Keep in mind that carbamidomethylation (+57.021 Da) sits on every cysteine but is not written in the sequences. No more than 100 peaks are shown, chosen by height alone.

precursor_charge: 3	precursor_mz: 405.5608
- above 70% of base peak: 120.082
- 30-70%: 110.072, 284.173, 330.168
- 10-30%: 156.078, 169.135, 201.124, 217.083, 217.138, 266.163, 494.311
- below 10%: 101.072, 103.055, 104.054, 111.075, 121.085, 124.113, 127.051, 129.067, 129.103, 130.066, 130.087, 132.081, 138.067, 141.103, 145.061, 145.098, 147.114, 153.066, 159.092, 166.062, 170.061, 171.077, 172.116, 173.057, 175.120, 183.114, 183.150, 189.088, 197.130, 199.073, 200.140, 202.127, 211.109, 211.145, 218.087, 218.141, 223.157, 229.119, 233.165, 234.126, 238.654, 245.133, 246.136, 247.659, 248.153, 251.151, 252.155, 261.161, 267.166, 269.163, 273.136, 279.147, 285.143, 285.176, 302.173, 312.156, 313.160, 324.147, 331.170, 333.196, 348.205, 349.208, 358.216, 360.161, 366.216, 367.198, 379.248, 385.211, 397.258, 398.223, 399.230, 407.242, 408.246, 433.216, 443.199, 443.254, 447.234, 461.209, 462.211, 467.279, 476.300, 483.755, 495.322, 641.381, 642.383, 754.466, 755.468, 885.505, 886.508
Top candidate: TDLMLFPIHK
Confidence: confident
Alternative assignments: -
PTMs: none; Molecular formula: C57H91N13O14S; Matched intensity: 79%; Cleavages seen: 8 of 9; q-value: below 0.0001; Observed mass: 1213.661 Da
Peaks accounted for:
120.082	immonium F
110.072	immonium H
284.173	y2
330.168	b3
494.311	y4
217.138	internal-LM-CO
266.163	y2-H2O
217.083	b2
201.124	internal-DL-CO
245.133	internal-LM
129.103	y1-H2O
348.205	internal-PIH
121.085	immonium F+i
104.054	immonium M
147.114	y1
229.119	internal-DL
189.088	a2
641.381	y5
251.151	internal-IH
461.209	b4
312.156	b3-H2O
331.170	b3+i
130.087	y1-NH3
397.258	y3
285.176	y2+i
247.659	y4(2+)
183.150	internal-PI-CO
754.466	y6
360.161	internal-DLM
233.165	internal-LF-CO
302.173	a3
642.383	y5+i
476.300	y4-H2O
218.141	internal-LM-CO+i
885.505	y7
111.075	immonium H+i
267.166	y2-H2O+i
443.199	b4-H2O
433.216	a4
349.208	internal-PIH+i
755.468	y6+i
246.136	internal-LM+i
211.145	internal-PI
261.161	internal-LF
358.216	internal-LML
223.157	internal-IH-CO
218.087	b2+i
199.073	b2-H2O
462.211	b4+i
379.248	y3-H2O
443.254	y7(2+)
252.155	internal-IH+i
886.508	y7+i
313.160	b3-H2O+i
202.127	internal-DL-CO+i

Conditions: Sample origin: Candida albicans. Sample conditions: material: isolated mitochondria; extract: FASP trypsin digest. Cleavage enzyme: trypsin. Run on LTQ Orbitrap Elite, fragmented with HCD.